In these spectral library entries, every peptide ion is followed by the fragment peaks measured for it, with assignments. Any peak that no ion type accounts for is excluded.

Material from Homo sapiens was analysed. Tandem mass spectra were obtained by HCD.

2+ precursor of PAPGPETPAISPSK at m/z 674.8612
- 590.815 | 100 [y12++]
- 513.777 | 27 [y10++]
- 699.405 | 21 [y7+]
- 418.231 | 14 [y4+]
- 331.198 | 14 [y3+]
- 169.097 | 14 [b2+]
- 1083.569 | 13 [y11+]
- 147.113 | 11 [y1+]
- 129.102 | 10 [y1-H2O+]
- 141.102 | 10 [a2+]
- 800.452 | 10 [y8+]
- 1026.547 | 9 [y10+]
- 155.082 | 9 [int. PG]
- 1180.622 | 8 [y12+]
- 626.334 | 7 [y13++]
- 504.771 | 6 [y10-H2O++]
- 227.104 | 6 [int. PE]
- 581.807 | 5 [y12-H2O++]
- 130.087 | 5 [y1-NH3+]
- 482.225 | 5 [int. PGPET]
- 381.181 | 5 [int. PGPE]
- 542.292 | 4 [y11++]
- 234.146 | 3 [y2+]
- 929.487 | 3 [y9+]
- 385.173 | 3 [int. GPET]
- 127.087 | 3 [int. PG-CO]
- 666.352 | 3 [prec-NH3++]
- 323.172 | 3 [b4+]
- 328.152 | 3 [int. PET]
- 185.092 | 3 [int. SP]
- 533.282 | 2 [y11-H2O++]
- 650.318 | 2 [b7+]
Probability correct: 99%

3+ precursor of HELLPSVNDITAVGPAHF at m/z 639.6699
- 493.280 | 100 [b4+]
- 528.260 | 74 [y5+]
- 303.147 | 74 [y2+]
- 513.232 | 46 [int. PSVND]
- 110.072 | 45 [immonium H]
- 1005.510 | 44 [b9+]
- 380.194 | 41 [b3+]
- 627.326 | 39 [y6+]
- 659.354 | 34 [b6-H2O+]
- 267.111 | 32 [b2+]
- 362.182 | 32 [b3-H2O+]
- 363.179 | 30 [int. GPAH]
- 799.407 | 28 [y8+]
- 471.237 | 27 [y4+]
- 120.082 | 27 [immonium F]
- 169.098 | 24 [int. PA]
- 285.136 | 23 [y2-H2O+]
- 677.363 | 22 [b6+]
- 776.430 | 20 [b7+]
- 230.078 | 18 [int. ND]
- 698.370 | 15 [y7+]
- 465.283 | 14 [a4+]
- 306.158 | 7 [int. PAH]
- 141.103 | 7 [int. PA-CO]
- 185.093 | 6 [int. PS]
- 890.476 | 6 [b8+]
- 374.186 | 6 [y3+]
- 145.098 | 6 [int. TA-CO]
- 209.104 | 6 [int. AH]
- 329.149 | 5 [int. VND]
- 249.099 | 5 [b2-H2O+]
- 503.258 | 5 [b9++]
- 167.082 | 4 [int. PS-H2O]
- 398.205 | 4 [int. PSVN]
- 173.093 | 4 [int. TA]
Probability correct: 99%

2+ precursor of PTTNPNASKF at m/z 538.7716
- 663.345 | 100 [y6+]
- 979.482 | 85 [y9+]
- 171.112 | 83 [a2+]
- 878.435 | 77 [y8+]
- 199.107 | 54 [b2+]
- 414.197 | 45 [b4+]
- 282.144 | 34 [b3-H2O+]
- 216.134 | 32 [int. SK]
- 777.386 | 32 [y7+]
- 294.180 | 30 [y2+]
- 696.328 | 24 [b7+]
- 370.171 | 23 [int. PNAS]
- 120.080 | 21 [immonium F]
- 216.096 | 20 [int. TN]
- 783.358 | 19 [b8+]
- 181.097 | 19 [b2-H2O+]
- 212.102 | 18 [int. NP]
- 283.140 | 17 [int. PNA]
- 396.187 | 15 [b4-H2O+]
- 166.086 | 14 [y1+]
- 381.211 | 12 [y3+]
- 452.250 | 11 [y4+]
- 625.294 | 11 [b6+]
- 313.151 | 11 [int. TNP]
- 961.464 | 10 [y9-H2O+]
- 765.351 | 10 [b8-H2O+]
- 300.153 | 9 [b3+]
- 860.429 | 9 [y8-H2O+]
- 766.335 | 9 [b8-NH3+]
- 386.203 | 7 [a4+]
- 481.240 | 7 [y9-H2O++]
- 198.124 | 6 [int. SK-H2O]
Probability correct: 99%